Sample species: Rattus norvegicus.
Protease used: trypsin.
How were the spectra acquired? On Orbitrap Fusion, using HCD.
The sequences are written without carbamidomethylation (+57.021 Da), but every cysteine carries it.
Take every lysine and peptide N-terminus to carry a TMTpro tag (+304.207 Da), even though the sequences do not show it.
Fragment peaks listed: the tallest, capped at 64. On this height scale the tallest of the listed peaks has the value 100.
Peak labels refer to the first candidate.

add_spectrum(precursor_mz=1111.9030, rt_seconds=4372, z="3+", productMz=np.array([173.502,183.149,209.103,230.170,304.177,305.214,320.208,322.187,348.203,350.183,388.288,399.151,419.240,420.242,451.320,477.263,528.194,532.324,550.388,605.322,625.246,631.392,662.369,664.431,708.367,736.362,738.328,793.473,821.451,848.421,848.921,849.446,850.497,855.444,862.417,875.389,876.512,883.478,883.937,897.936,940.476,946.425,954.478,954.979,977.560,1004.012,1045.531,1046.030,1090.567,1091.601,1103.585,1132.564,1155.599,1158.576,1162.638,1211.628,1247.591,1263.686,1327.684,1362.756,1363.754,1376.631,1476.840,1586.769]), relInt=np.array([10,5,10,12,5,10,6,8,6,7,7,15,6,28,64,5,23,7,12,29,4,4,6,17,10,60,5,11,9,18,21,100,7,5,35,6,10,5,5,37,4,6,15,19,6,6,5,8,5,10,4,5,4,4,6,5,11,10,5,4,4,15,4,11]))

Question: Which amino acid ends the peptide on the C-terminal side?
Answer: The residue is lysine (K).

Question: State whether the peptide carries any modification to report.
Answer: Yes. Reportable: oxidation on M21.

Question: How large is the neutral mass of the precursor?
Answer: M = (m/z − 1.00728) × 3 = 3332.687 Da.

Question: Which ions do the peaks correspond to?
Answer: {"451.320": "y1", "550.388": "y2", "664.431": "y3", "793.473": "y4", "1155.599": "y7", "1327.684": "y9", "420.242": "b1", "477.263": "b2", "605.322": "b3", "736.362": "b4", "849.446": "b5", "1132.564": "b8", "1247.591": "b9", "1376.631": "b10", "1586.769": "b12", "862.417": "b13++", "897.936": "b14++", "954.478": "b15++", "1004.012": "b16++", "876.512": "y5-CH4SO", "977.560": "y6-CH4SO", "1091.601": "y7-CH4SO", "1162.638": "y8-CH4SO", "1263.686": "y9-CH4SO", "1362.756": "y10-CH4SO", "1045.531": "b17-H2O++", "1046.030": "b17-NH3++", "708.367": "a4", "821.451": "a5", "1090.567": "parent-CH4SO+++", "209.103": "internal HA", "322.187": "internal LHA", "348.203": "internal PLH", "399.151": "internal PGED", "419.240": "internal PLHA", "528.194": "internal PGEDE", "532.324": "internal PLHAL", "625.246": "internal PGEDEP", "631.392": "internal PLHALV", "305.214": "whole tag", "954.979": "b15++ isotope", "1363.754": "y10-CH4SO isotope"}

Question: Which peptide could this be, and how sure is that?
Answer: {"DGQMLPGEDEPLHALVTANTM[Oxidation]ENVK": "confident"}

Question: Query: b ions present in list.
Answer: b1, b2, b3, b4, b5, b8, b9, b10, b12, b13, b14, b15 and b16.

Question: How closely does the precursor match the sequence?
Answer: The theoretical value, m/z 1111.9032, yields a relative error of -0.2 ppm.

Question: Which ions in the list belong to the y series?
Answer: y1, y2, y3, y4, y7 and y9.

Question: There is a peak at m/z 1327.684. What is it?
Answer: The signal at m/z 1327.684 corresponds to y9, namely the last 9 residues (TANTMENVK), charge 1+.